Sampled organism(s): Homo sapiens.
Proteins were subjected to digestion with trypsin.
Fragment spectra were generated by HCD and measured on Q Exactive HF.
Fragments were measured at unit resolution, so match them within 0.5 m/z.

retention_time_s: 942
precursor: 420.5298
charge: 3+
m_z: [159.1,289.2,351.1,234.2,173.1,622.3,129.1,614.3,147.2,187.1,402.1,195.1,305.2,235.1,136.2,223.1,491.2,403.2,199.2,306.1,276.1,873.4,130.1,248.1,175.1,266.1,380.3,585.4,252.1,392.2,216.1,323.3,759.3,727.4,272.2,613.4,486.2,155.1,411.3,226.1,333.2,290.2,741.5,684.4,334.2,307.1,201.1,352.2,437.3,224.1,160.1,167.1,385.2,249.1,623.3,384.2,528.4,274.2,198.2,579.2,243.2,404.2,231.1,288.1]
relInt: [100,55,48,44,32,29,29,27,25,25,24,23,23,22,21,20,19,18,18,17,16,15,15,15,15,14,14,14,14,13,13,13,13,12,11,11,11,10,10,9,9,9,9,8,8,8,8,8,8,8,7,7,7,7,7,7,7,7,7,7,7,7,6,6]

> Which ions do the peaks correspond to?
159.1 [a2] | 175.1 [y1] | 187.1 [b2] | 288.1 [b3] | 289.2 [y2] | 380.3 [y6^2] | 385.2 [b7^2] | 437.3 [y7^2] | 486.2 [b9^2] | 491.2 [y4] | 528.4 [y9-H2O^2] | 622.3 [y5] | 623.3 [y5 M+1] | 759.3 [y6] | 873.4 [y7]

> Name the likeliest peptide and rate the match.
SVTVNHMSDNR, probability 0.99

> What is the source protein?
Bridge-like lipid transfer protein family member 3B (BLTP3B, A0JNW5), residues 922 to 932.

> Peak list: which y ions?
y1, y2, y4, y5, y6 and y7.